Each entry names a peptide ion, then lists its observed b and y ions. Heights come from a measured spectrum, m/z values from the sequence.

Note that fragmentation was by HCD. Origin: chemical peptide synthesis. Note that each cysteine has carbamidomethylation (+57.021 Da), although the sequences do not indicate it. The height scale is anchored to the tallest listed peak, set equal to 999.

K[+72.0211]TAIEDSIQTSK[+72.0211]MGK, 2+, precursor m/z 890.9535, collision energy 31
147.1128 / 106 "y1"
204.1343 / 264 "y2"
302.1711 / 468 "b2"
335.1747 / 361 "y3"
373.2082 / 999 "b3"
486.2922 / 248 "b4"
535.2908 / 122 "y4"
580.2957 / 28 "b10(2+)"
615.3348 / 138 "b5"
622.3229 / 303 "y5"
723.3705 / 256 "y6"
730.3618 / 56 "b6"
740.3716 / 12 "y13(2+)"
817.3938 / 14 "b7"
851.4291 / 410 "y7"
930.4778 / 70 "b8"
964.5132 / 141 "y8"
1051.5452 / 137 "y9"
1166.5721 / 365 "y10"
1246.6161 / 45 "b11"
1295.6147 / 600 "y11"
1408.6989 / 260 "y12"
1479.7360 / 192 "y13"

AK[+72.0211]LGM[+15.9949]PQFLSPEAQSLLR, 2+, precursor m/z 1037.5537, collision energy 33
175.1190 / 161 "y1"
272.1605 / 306 "b2"
288.2030 / 51 "y2"
385.2445 / 83 "b3"
442.2660 / 130 "b4"
488.3191 / 40 "y4"
589.3014 / 95 "b5"
616.3777 / 18 "y5"
687.4148 / 99 "y6"
743.4066 / 52 "y13(2+)"
913.5101 / 438 "y8"
1000.5422 / 480 "y9"
1113.6262 / 317 "y10"
1260.6947 / 284 "y11"
1388.7533 / 66 "y12"
1485.8060 / 999 "y13"
1689.8629 / 30 "y15"

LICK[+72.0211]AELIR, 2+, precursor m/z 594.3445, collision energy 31
175.1190 / 529 "y1"
227.1754 / 466 "b2"
288.2030 / 192 "y2"
301.1870 / 6 "y5(2+)"
401.2451 / 18 "y6(2+)"
401.2871 / 272 "y3"
507.2886 / 2 "b8(2+)"
530.3297 / 326 "y4"
601.3668 / 999 "y5"
801.4828 / 607 "y6"

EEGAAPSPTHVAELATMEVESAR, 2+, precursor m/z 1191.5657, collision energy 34
175.1190 / 157 "y1"
316.1139 / 415 "b3"
387.1510 / 999 "b4"
458.1881 / 679 "b5"
993.4670 / 52 "y9"
1306.6307 / 146 "y12"
1405.6991 / 54 "y13"
1542.7581 / 51 "y14"

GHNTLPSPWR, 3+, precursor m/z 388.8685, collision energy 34
155.0689 / 31 "b3(2+)"
175.1190 / 999 "y1"
195.0876 / 548 "b2"
229.6292 / 89 "y3(2+)"
309.1306 / 269 "b3"
310.6612 / 215 "b6(2+)"
361.1983 / 177 "y2"
410.1783 / 410 "b4"
458.2510 / 451 "y3"
523.2623 / 114 "b5"
545.2831 / 246 "y4"
642.3358 / 424 "y5"

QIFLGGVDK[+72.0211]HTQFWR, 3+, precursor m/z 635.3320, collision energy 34
175.1190 / 372 "y1"
242.1499 / 227 "b2"
361.1983 / 197 "y2"
389.2183 / 86 "b3"
437.7196 / 162 "y6(2+)"
502.3024 / 9 "b4"
508.2667 / 267 "y3"
537.7776 / 334 "y7(2+)"
595.2911 / 213 "y8(2+)"
636.3253 / 344 "y4"
644.8253 / 71 "y9(2+)"
673.3360 / 193 "y10(2+)"
701.8467 / 999 "y11(2+)"
737.3729 / 899 "y5"
758.3888 / 311 "y12(2+)"
831.9230 / 269 "y13(2+)"
874.4318 / 764 "y6"
888.4650 / 12 "y14(2+)"
1074.5480 / 254 "y7"
1189.5748 / 392 "y8"
1288.6433 / 29 "y9"
1345.6648 / 38 "y10"
1402.6863 / 260 "y11"
1515.7703 / 20 "y12"

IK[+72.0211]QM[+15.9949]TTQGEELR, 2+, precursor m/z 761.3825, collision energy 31
175.1190 / 661 "y1"
288.2030 / 469 "y2"
314.2074 / 999 "b2"
396.2020 / 29 "b6(2+)"
417.2456 / 388 "y3"
442.2660 / 350 "b3"
546.2882 / 14 "y4"
589.3014 / 39 "b4"
603.3097 / 675 "y5"
690.3491 / 25 "b5"
704.8405 / 116 "y11(2+)"
731.3682 / 251 "y6"
832.4159 / 344 "y7"
919.4553 / 79 "b7"
933.4636 / 826 "y8"
976.4768 / 61 "b8"
1080.4990 / 575 "y9"
1208.5576 / 658 "y10"
1347.6461 / 60 "b11"

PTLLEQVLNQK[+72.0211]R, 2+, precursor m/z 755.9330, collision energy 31
175.1190 / 559 "y1"
199.1077 / 759 "b2"
312.1918 / 999 "b3"
375.2350 / 594 "y2"
503.2936 / 204 "y3"
554.3184 / 250 "b5"
617.3365 / 528 "y4"
730.4206 / 368 "y5"
781.4454 / 134 "b7"
829.4890 / 100 "y6"
957.5476 / 247 "y7"
1086.5902 / 366 "y8"
1199.6743 / 224 "y9"

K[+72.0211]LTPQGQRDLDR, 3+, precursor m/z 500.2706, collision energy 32
175.1190 / 454 "y1"
290.1459 / 17 "y2"
314.2074 / 155 "b2"
401.7119 / 1 "y6(2+)"
403.2299 / 67 "y3"
415.2551 / 140 "b3"
430.2227 / 48 "y7(2+)"
491.2774 / 29 "b8(2+)"
518.2569 / 21 "y4"
542.7783 / 602 "y9(2+)"
548.7909 / 4 "b9(2+)"
593.3022 / 999 "y10(2+)"
640.3665 / 18 "b5"
649.8442 / 415 "y11(2+)"
662.8464 / 1 "b11(2+)"
674.3580 / 3 "y5"
697.3879 / 6 "b6"
825.4465 / 46 "b7"

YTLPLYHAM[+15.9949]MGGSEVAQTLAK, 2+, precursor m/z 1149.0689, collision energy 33
147.1128 / 507 "y1"
218.1499 / 999 "y2"
265.1183 / 591 "b2"
331.2340 / 547 "y3"
432.2816 / 657 "y4"
560.3402 / 409 "y5"
773.8713 / 371 "y15(2+)"
888.4614 / 338 "b7"
959.4985 / 393 "b8"
960.4713 / 321 "y18(2+)"
1003.5419 / 382 "y10"
1060.5634 / 493 "y11"
1409.6763 / 364 "y14"

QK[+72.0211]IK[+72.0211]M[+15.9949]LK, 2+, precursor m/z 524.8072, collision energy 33
147.1128 / 383 "y1"
260.1969 / 238 "y2"
304.1778 / 10 "y4(2+)"
321.6947 / 22 "b4(2+)"
329.1819 / 200 "b2"
360.7198 / 152 "y5(2+)"
407.2323 / 517 "y3"
442.2660 / 106 "b3"
460.7779 / 73 "y6(2+)"
607.3484 / 969 "y4"
720.4324 / 999 "y5"
789.4175 / 25 "b5"
902.5016 / 27 "b6"
920.5485 / 100 "y6"

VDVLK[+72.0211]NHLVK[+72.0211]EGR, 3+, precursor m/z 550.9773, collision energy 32
175.1190 / 289 "y1"
181.0951 / 15 "y3(2+)"
215.1026 / 718 "b2"
232.1404 / 532 "y2"
281.1532 / 19 "y4(2+)"
314.1711 / 376 "b3"
361.1830 / 161 "y3"
455.7589 / 124 "y7(2+)"
512.7803 / 322 "y8(2+)"
561.2991 / 313 "y4"
612.8384 / 877 "y9(2+)"
660.3675 / 383 "y5"
669.3804 / 766 "y10(2+)"
710.3958 / 79 "b11(2+)"
718.9146 / 627 "y11(2+)"
773.4516 / 178 "y6"
776.4281 / 999 "y12(2+)"
910.5105 / 120 "y7"
991.5571 / 9 "b8"
1024.5535 / 275 "y8"
1224.6696 / 94 "y9"

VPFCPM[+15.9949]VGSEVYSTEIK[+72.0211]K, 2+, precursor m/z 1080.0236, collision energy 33
147.1128 / 143 "y1"
197.1284 / 440 "b2"
344.1969 / 223 "b3"
347.2289 / 999 "y2"
460.3130 / 334 "y3"
589.3555 / 106 "y4"
690.4033 / 109 "y5"
777.4352 / 262 "y6"
828.4135 / 66 "y14(2+)"
904.4056 / 81 "b8"
940.4986 / 233 "y7"
1039.5670 / 111 "y8"
1168.6096 / 61 "y9"
1255.6416 / 122 "y10"
1312.6631 / 376 "y11"
1411.7314 / 147 "y12"
1655.8197 / 160 "y14"